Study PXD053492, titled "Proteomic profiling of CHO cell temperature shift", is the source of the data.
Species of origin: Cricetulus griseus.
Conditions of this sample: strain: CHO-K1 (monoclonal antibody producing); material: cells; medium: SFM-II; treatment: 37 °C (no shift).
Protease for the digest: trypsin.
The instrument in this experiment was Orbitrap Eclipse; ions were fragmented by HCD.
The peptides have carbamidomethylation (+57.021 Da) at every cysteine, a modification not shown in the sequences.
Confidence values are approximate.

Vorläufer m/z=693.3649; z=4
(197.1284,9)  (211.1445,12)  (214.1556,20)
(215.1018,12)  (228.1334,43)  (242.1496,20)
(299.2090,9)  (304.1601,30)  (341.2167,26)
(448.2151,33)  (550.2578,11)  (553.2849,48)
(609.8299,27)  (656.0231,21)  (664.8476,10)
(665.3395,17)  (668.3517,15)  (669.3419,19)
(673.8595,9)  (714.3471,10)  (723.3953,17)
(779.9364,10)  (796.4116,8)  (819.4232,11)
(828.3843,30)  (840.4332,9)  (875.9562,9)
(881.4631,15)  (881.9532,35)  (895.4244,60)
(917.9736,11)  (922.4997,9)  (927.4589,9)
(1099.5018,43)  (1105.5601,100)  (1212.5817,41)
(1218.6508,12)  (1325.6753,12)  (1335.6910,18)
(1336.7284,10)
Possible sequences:
- KLNNDENVDGLLVQLPLPEHIDER | firm, 99%
Molecular formula: C120H196N34O41; Precursor mass error: +0.3 ppm; Intensity explained: 85%; Bond coverage: 14 of 23; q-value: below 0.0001; Stretches of unproven order: L2-E6, D9-G10, P18-E19, H20-D22, E23-R24
Annotation:
  211.14 int LP
  214.16 int QL-CO
  215.10 int VD
  228.13 int LN
  242.15 int QL
  304.16 y2
  341.22 int LVQ
  448.22 y7^2
  550.26 b10^2
  553.28 y9^2
  609.83 y10^2
  664.85 y11-H2O^2
  665.34 y11-NH3^2
  669.34 y5
  673.86 y11^2
  714.35 b6
  723.40 y12^2
  779.94 y13^2
  828.38 b7
  881.46 y23^3
  881.95 b16^2
  895.42 y7
  922.50 y16^2
  927.46 b8
  1099.50 b10
  1105.56 y9
  1212.58 b11
  1218.65 y10
  1325.68 b12